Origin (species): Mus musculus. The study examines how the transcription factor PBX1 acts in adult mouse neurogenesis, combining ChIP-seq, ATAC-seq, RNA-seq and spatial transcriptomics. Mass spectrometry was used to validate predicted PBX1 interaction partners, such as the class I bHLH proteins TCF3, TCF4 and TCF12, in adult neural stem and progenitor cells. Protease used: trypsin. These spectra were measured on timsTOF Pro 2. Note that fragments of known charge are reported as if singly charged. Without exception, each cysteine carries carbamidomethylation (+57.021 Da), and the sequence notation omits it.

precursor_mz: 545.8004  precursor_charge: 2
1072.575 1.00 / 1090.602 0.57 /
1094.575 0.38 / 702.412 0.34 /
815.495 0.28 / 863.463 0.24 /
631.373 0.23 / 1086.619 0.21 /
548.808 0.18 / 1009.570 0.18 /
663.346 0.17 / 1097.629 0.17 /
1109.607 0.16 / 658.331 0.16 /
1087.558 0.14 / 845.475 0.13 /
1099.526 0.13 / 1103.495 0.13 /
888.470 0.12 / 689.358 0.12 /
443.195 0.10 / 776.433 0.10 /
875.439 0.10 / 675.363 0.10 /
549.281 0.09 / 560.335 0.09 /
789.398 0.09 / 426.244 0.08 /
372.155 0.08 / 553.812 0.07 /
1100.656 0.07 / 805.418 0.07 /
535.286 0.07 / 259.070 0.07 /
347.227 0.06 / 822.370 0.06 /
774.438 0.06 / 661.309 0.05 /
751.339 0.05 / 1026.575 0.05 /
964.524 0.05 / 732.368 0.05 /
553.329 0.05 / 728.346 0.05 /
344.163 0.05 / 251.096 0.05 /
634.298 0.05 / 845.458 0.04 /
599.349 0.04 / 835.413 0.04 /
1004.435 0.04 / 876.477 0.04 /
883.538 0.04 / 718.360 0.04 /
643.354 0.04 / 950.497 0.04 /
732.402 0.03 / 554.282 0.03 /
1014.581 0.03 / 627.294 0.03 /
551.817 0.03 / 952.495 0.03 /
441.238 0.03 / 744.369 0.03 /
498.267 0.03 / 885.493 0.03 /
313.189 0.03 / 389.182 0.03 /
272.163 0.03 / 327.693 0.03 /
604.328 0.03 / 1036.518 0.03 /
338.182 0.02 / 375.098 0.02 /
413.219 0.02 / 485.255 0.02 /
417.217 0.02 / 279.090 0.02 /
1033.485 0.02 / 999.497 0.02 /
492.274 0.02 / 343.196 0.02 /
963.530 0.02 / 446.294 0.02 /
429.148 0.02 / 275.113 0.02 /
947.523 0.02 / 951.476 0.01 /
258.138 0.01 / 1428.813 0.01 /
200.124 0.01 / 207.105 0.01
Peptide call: QM(+15.99)IAANVLSK - very strong, 99%
Modified residues: oxidation on M2
Molecular formula: C46H83N13O15S
Residues the ladder does not order: Q1-M2, L8-K10
Peaks accounted for: b2-NH3 259.070; y7-NH3++ 343.196; y3 347.227; b3-NH3 372.155; b3 389.182; b4-NH3 443.195; y4 446.294; y5 560.335; b6-H2O 627.294; y6 631.373; y7 702.412; b7 744.369; y8 815.495